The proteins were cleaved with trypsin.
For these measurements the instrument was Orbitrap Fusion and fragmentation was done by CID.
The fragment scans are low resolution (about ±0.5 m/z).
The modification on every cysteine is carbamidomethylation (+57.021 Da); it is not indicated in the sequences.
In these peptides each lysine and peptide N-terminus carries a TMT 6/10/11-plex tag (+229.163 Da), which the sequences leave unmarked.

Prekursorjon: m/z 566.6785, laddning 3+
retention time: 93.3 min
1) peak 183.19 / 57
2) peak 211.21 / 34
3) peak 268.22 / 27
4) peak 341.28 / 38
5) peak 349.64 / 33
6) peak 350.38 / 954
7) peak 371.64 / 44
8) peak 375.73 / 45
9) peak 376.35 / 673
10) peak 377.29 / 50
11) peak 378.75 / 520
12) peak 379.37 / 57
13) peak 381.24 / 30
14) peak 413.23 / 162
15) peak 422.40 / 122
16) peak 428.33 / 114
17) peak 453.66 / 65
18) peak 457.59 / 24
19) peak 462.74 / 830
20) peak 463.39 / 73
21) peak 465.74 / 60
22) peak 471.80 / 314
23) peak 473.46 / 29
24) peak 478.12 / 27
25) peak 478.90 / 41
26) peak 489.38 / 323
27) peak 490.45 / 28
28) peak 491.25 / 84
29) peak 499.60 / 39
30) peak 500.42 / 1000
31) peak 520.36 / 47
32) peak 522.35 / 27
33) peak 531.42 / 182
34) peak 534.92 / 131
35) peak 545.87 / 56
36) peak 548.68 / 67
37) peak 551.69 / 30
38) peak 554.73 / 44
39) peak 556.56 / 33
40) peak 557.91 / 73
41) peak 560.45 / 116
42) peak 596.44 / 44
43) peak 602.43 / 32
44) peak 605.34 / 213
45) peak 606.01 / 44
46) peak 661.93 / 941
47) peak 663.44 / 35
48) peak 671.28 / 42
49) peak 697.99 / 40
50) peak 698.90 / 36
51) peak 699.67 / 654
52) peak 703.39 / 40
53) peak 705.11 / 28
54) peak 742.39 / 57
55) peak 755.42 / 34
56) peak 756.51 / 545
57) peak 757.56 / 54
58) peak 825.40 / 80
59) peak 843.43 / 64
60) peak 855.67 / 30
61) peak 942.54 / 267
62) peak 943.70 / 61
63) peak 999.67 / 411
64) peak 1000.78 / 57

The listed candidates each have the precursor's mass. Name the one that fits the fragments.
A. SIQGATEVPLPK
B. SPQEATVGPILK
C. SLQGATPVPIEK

(B)
Matched b and y ions stand at 3 for A, 15 for B and 2 for C.

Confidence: very strong
Annotation: 500.42 b8^2, 350.38 y4^2, 661.93 b11^2, 462.74 b7-H2O^2, 376.35 y1, 699.67 y4, 756.51 y5, 378.75 y5^2, 999.67 b8, 489.38 y2, 471.80 b7^2, 942.54 b7, 605.34 b10^2, 413.23 b6-H2O^2, 422.40 b6^2, 428.33 y6^2, 491.25 b8-H2O^2, 825.40 b6-H2O, 843.43 b6, 943.70 b7 isotope, 1000.78 b8 isotope, 742.39 b5, 757.56 y5 isotope, 377.29 y1 isotope, 478.90 y7^2, 602.43 y3, 855.67 y6, 490.45 y2 isotope